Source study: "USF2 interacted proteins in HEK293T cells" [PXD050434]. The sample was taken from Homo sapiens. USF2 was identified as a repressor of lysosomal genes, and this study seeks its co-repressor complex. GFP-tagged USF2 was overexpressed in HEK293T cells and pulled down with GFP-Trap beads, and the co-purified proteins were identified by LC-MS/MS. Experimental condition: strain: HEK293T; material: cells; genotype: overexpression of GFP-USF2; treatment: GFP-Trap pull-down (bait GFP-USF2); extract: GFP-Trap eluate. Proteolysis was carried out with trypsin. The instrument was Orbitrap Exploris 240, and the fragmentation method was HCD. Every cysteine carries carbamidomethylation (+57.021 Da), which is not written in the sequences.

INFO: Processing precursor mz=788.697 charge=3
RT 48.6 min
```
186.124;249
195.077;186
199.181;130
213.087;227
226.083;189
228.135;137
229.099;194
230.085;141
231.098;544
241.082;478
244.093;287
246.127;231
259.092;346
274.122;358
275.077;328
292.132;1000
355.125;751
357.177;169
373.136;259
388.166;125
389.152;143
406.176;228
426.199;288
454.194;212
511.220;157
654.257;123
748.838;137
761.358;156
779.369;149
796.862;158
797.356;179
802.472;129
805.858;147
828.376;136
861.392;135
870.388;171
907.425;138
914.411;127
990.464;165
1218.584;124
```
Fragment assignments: 226.083 is internal EN-H2O; 228.135 is internal LN; 231.098 is a2; 241.082 is b2-H2O; 244.093 is internal EN; 259.092 is b2; 274.122 is y2-H2O; 292.132 is y2; 355.125 is b3-H2O; 357.177 is internal LDQ; 373.136 is b3; 388.166 is y3-H2O; 389.152 is y3-NH3; 406.176 is y3; 454.194 is b4-H2O; 511.220 is b5-H2O; 761.358 is b7-H2O; 779.369 is b7; 907.425 is b8; 914.411 is b16-H2O²⁺; 990.464 is b9-H2O; 1218.584 is b11-H2O
ID: EENVGLHQTLDQTLNELNCI + an aluminium ion in place of three protons (+23.958 Da) (site open) - 0.40 or something else - 0.60